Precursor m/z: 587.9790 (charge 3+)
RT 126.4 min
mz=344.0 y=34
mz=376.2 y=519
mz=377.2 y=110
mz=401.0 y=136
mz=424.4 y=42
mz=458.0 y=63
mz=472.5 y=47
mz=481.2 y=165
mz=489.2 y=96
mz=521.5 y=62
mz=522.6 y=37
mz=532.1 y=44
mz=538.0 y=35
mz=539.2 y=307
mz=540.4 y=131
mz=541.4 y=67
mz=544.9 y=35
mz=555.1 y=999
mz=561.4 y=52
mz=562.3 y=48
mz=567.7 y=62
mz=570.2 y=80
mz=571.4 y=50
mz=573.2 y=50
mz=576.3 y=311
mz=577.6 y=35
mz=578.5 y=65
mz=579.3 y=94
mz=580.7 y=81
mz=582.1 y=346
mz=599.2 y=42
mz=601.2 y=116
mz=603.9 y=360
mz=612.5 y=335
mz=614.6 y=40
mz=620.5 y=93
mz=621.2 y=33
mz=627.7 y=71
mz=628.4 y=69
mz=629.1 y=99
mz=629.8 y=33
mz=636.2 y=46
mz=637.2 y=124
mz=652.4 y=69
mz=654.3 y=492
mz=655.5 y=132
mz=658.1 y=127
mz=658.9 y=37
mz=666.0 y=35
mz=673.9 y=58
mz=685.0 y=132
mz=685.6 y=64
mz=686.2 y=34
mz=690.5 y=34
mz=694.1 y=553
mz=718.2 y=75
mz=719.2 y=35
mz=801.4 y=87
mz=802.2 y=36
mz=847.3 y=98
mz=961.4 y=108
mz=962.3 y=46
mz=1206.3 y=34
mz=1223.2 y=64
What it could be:
* (tmt)-NFLNENFDYK(tmt): 99%
Monoisotopic mass: 1760.9139 Da
Backbone bonds with an ion: 7 of 9
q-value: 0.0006
Order not fixed by the main ion series: F2-N4
Peak annotations: 344.0: b1, 376.2: y1, 377.2: y1 13C, 401.0: y4^2, 458.0: y5^2, 481.2: b6^2, 539.2: y2, 540.4: y2 13C, 555.1: b7^2, 576.3: a3, 582.1: prec-H2O^3, 612.5: b8^2, 637.2: y3-NH3, 654.3: y3, 655.5: y3 13C, 685.0: b9-H2O^2, 694.1: b9^2, 718.2: b4, 719.2: b4 13C, 801.4: y4, 802.2: y4 13C, 847.3: b5, 961.4: b6, 962.3: b6 13C

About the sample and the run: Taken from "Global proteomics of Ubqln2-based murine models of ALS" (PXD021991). Organisms in this study: Homo sapiens and Mus musculus. Conditions of this sample: material: hippocampus; tmt channels: Ubqln2 knockout and wild type littermates mixed; method: TMT10-plex SPS-MS3, Orbitrap Fusion; fraction: 11. For digestion, trypsin was used. The data were collected using CID fragmentation. Fragment m/z values are accurate only to about 0.5.